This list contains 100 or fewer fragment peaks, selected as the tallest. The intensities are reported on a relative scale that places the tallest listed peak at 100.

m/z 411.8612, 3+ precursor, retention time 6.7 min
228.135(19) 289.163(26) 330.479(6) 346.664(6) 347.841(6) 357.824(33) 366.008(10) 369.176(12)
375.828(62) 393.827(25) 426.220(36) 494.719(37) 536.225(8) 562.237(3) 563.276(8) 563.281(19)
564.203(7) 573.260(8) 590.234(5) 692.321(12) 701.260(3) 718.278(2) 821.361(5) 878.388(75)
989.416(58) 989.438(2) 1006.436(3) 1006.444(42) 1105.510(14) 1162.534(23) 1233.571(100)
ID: AGVQGEEHHGGR, 99%
Modified residues: none | Elemental formula: C49H76N20O18 | Calculated monoisotopic mass: 1232.5646 Da | Share of listed intensity explained: 73% | Bonds covered: 9 of 11 | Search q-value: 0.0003 | Measured neutral mass: 1232.562 Da
Ions assigned: 289.163: y3, 426.220: y4, 563.281: y5, 692.321: y6, 346.664: y6^2, 821.361: y7, 878.388: y8, 1006.444: y9, 1105.510: y10, 369.176: y10^3, 1162.534: y11, 228.135: b3, 989.416: y9-17, 494.719: y9-18^2, 573.260: y11-17^2, 1233.571: parent

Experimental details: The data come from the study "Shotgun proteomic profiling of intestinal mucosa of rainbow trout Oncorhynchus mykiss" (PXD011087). The sample material stems from Oncorhynchus mykiss. The digesting enzyme was trypsin. Recorded on TripleTOF 5600.